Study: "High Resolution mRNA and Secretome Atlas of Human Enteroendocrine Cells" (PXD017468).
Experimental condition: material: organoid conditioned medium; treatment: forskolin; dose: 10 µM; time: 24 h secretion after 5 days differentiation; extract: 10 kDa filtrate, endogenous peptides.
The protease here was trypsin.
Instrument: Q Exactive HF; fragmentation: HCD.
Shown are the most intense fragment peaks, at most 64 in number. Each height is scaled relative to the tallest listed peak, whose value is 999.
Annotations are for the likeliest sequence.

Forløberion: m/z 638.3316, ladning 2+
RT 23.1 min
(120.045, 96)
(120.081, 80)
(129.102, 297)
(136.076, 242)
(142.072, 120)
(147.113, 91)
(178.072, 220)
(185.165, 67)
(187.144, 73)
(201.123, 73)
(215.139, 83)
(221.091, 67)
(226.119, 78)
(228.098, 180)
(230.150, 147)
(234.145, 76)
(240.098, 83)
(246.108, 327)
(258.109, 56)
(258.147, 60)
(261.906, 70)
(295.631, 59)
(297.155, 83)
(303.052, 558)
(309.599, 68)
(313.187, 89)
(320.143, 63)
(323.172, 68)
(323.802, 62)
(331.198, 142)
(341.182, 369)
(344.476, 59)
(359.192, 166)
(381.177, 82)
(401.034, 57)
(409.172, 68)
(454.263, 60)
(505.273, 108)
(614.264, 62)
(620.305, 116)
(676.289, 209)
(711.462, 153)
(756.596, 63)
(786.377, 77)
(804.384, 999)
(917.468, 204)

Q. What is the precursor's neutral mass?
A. 1274.649 Da [(m/z − 1.00728) × 2].

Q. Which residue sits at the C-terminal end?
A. K (lysine).

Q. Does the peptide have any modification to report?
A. Nope.

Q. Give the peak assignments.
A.
y_1 +K: 147.11
y_2 +S: 234.15
y_4 +RD: 505.27
y_5 +D: 620.31
y_7 +PS: 804.38
y_8 +L: 917.47
b_3 +SGT: 246.11
b_4 +L: 359.19
y_1-H2O: 129.10
y_7-H2O: 786.38
b_3-H2O: 228.10
b_4-H2O: 341.18
b_5-H2O: 454.26
a_4: 331.20
int TL-CO: 187.14
int TL: 215.14

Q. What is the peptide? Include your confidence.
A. SGTLLPSDRDSK (0.99)

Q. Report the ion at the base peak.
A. The peak at m/z 804.384 is the ion y_7, which here means the last 7 residues (PSDRDSK), charge 1+.

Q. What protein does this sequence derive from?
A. Cell migration-inducing and hyaluronan-binding protein (CEMIP, Q8WUJ3), residues 635 to 646.

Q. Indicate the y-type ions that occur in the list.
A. y1, y2, y4, y5, y7 and y8.